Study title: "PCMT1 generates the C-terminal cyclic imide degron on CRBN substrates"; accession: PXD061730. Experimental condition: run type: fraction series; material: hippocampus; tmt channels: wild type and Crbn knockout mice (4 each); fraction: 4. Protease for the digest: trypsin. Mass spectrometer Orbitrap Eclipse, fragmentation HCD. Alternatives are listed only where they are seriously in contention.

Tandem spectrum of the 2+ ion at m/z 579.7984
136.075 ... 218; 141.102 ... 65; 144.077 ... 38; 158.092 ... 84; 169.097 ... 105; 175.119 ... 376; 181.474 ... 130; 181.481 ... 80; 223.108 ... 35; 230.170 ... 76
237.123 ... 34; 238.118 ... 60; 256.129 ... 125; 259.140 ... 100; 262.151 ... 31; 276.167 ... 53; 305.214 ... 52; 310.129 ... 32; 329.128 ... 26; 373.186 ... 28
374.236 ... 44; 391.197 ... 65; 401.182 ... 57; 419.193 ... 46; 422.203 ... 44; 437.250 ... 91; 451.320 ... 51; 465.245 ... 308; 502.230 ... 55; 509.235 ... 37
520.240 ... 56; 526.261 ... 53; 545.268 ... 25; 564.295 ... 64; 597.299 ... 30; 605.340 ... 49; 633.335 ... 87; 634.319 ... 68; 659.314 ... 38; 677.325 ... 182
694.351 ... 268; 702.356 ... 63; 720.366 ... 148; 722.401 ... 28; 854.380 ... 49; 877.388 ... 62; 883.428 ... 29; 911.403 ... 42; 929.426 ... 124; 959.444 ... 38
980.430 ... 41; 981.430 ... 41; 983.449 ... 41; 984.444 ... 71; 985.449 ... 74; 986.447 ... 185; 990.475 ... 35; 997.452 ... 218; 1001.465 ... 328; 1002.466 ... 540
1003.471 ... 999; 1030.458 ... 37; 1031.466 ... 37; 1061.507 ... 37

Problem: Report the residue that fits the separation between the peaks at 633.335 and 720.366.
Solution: Here the gap is 87.031, a match for serine (S) with its residue mass of 87.032.

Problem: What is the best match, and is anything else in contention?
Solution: [+304.2071]-C[+57.0215]PASYTR
Assignment confidence: 99%
Lower-ranked matches: none found

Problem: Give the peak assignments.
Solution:
136.075	immonium Y
158.092	y1-17
175.119	y1
238.118	PAS-18 internal
256.129	PAS internal
259.140	y2-17
276.167	y2
305.214	whole tag
419.193	PASY internal
422.203	y3-17
437.250	a1
465.245	b1
509.235	y4-17
520.240	PASYT internal
526.261	y4
597.299	y5
605.340	a3
633.335	b3
677.325	y6-17
694.351	y6
702.356	b4-18
720.366	b4
883.428	b5

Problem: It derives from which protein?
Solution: Sorbin and SH3 domain-containing protein 2 (SORBS2, O94875, Homo sapiens), residues 661 to 667 (other genes whose proteins hold it: 3).

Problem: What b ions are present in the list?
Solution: b1, b3, b4 and b5.

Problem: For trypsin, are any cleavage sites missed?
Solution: No missed cleavages.